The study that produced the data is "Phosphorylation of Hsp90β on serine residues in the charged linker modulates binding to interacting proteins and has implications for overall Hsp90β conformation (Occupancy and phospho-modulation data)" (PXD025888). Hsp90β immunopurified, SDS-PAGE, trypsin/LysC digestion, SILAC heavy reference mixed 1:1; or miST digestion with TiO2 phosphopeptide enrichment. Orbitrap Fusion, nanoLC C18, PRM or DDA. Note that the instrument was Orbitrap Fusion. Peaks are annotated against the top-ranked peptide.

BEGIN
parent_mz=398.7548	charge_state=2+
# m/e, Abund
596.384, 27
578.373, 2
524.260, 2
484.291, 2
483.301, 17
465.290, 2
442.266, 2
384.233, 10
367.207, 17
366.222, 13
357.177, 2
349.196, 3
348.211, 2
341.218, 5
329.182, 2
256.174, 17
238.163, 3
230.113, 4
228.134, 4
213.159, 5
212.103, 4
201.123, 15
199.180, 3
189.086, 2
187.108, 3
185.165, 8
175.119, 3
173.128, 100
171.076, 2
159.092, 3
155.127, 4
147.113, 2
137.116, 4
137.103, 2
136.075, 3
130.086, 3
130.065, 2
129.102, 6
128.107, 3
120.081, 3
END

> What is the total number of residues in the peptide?
A total of 7 residues.

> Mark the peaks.
mz,ion
155.127,y1 +K[Label:13C(6)15N(2)]
256.174,y2 +T
384.233,y3 +Q
483.301,y4 +V
596.384,y5 +L
201.123,b2 +SL
137.116,y1-18
238.163,y2-18
366.222,y3-18
367.207,y3-17
465.290,y4-18
578.373,y5-18
173.128,a2
185.165,LV-28 internal
212.103,QT-18 internal
213.159,LV internal
228.134,VQ internal
230.113,QT internal
329.182,VQT internal
341.218,LVQ internal
442.266,LVQT internal

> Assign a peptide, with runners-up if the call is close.
#1 SLLVQTK[Label:13C(6)15N(2)] (confident)

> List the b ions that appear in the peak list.
b2.